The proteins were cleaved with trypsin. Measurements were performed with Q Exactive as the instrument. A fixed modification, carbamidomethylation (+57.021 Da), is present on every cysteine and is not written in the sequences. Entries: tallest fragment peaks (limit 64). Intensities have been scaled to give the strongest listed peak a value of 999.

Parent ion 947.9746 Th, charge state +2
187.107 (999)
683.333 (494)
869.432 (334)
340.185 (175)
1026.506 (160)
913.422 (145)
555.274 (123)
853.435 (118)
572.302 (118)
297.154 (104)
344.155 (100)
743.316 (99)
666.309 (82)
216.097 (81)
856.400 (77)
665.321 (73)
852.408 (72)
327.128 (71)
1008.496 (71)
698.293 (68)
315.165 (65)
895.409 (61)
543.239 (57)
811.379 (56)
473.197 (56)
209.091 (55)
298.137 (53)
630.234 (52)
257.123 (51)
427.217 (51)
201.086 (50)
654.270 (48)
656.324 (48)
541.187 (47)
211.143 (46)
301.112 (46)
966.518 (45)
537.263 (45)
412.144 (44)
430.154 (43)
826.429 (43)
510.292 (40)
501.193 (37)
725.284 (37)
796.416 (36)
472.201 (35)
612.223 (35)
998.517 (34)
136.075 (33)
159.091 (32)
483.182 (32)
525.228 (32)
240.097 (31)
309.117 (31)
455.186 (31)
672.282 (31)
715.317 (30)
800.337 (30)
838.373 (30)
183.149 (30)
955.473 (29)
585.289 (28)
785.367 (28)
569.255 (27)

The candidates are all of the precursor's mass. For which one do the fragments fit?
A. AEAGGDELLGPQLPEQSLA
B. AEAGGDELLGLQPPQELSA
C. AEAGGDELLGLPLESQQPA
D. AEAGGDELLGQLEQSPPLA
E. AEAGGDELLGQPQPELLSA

Which one? C, AEAGGDELLGLPLESQQPA.

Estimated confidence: 99%
Annotated peaks: y2 = 187.11, y3 = 315.17, y8 = 869.43, b2 = 201.09, b6 = 501.19, b7 = 630.23, b8 = 743.32, b9 = 856.40, b10 = 913.42, b11 = 1026.51, y3-18 = 297.15, y3-17 = 298.14, y8-17 = 852.41, b6-18 = 483.18, b7-18 = 612.22, b10-18 = 895.41, b11-18 = 1008.50, a6 = 473.20, a11 = 998.52, int. LP-28 = 183.15, int. LP = 211.14, int. SQ = 216.10, int. QQ = 257.12, int. AGGD = 301.11, int. PLE = 340.19, int. SQQ = 344.16, int. PLES = 427.22, int. PLESQ = 555.27, int. PLESQQ = 683.33